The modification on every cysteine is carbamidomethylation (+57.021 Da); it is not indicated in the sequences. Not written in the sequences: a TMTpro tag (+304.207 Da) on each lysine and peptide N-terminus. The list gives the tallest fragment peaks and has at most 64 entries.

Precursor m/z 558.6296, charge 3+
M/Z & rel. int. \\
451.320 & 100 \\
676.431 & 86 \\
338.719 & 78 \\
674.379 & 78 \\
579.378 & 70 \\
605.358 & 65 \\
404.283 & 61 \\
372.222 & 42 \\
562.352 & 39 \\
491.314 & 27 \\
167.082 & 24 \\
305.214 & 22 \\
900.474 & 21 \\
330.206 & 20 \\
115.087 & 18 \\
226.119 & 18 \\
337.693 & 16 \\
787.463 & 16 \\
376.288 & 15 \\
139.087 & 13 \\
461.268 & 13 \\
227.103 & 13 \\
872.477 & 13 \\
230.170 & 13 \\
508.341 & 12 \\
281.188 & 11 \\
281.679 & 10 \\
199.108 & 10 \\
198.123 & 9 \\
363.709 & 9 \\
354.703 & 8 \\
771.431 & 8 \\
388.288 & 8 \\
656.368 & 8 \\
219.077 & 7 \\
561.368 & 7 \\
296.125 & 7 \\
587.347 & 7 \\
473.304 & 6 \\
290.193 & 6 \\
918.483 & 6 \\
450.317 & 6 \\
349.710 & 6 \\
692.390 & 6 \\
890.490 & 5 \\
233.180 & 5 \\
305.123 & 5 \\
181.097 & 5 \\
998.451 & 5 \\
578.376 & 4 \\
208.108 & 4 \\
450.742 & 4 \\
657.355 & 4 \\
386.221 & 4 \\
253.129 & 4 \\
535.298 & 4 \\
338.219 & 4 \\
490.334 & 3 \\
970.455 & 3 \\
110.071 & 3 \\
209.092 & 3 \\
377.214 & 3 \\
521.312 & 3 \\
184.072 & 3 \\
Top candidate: VSNS[Phospho]PEPQK
Reliability: confident
Modified residues: phosphorylation on S4
Chemical formula: C57[13C]14H119N14[15N]4O25P
Theoretical neutral mass: 1672.8682 Da
Explained intensity: 72%
Bond coverage: 6 of 8
Protein match: C-Jun-amino-terminal kinase-interacting protein 4 (SPAG9, O60271)
Position in protein: 248-256
Fragment assignments:
ion	m/z
PQ-CO internal	198.123
PE-CO internal	199.108
PE-H2O internal	209.092
PQ internal	226.119
PE internal	227.103
y2-NH3++	281.679
y2++	290.193
intact tag	305.214
y3-NH3++	330.206
y3++	338.719
a1	376.288
b1	404.283
y1	451.320
b2-H2O	473.304
b2	491.314
y2-H2O	561.368
y2-NH3	562.352
y2	579.378
b3-H2O	587.347
b3	605.358
b4-H3PO4	674.379
y3	676.431
b5-H3PO4	771.431
y4-H2O	787.463
b6-H3PO4	900.474
a6	970.455
b6	998.451

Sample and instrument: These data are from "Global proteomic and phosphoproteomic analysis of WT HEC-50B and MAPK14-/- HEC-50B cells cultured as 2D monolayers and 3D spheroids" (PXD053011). The sample under study is from Homo sapiens. Experimental condition: strain: HEC-50B; material: cells; time: 12 days culture; extract: phosphopeptides (Fe-NTA enrichment); mixed conditions: wild type and MAPK14 knockout, 2D monolayer and 3D spheroid; fraction: 2. The protease here was trypsin. The spectra come from Orbitrap Exploris 480, and fragmentation was by HCD.